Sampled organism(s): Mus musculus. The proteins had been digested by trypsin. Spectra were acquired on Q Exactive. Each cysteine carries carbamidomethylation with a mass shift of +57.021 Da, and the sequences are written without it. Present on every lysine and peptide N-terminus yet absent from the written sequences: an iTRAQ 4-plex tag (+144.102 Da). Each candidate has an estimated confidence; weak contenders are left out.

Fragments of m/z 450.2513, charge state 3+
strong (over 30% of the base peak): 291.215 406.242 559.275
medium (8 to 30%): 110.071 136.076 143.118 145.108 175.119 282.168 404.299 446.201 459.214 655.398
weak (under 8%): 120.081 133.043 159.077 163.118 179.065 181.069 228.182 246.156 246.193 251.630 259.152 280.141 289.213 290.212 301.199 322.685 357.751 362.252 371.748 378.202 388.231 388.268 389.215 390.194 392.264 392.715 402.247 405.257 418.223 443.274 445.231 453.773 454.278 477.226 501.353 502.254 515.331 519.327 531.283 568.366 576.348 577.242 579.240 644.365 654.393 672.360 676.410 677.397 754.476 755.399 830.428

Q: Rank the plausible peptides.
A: HYGGLTGLN[Deamidated]K
Confidence: 99%
Close rivals: none

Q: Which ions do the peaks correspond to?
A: 291.22: y1 | 406.24: y2 | 559.28: b4 | 110.07: imm H | 145.11: tag ion | 282.17: b1 | 136.08: imm Y | 644.37: a5 | 576.35: y4 | 672.36: b5 | 280.14: b4++ | 389.22: y2-NH3 | 378.20: b6-H2O++ | 519.33: y3 | 251.63: b3++ | 502.25: b3 | 445.23: b2 | 388.23: y2-H2O | 159.08: internal-TG | 755.40: b6-H2O | 677.40: y5 | 531.28: a4 | 830.43: b7

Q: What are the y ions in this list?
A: y1, y2, y3, y4 and y5.

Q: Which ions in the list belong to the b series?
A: b1, b2, b3, b4, b5 and b7.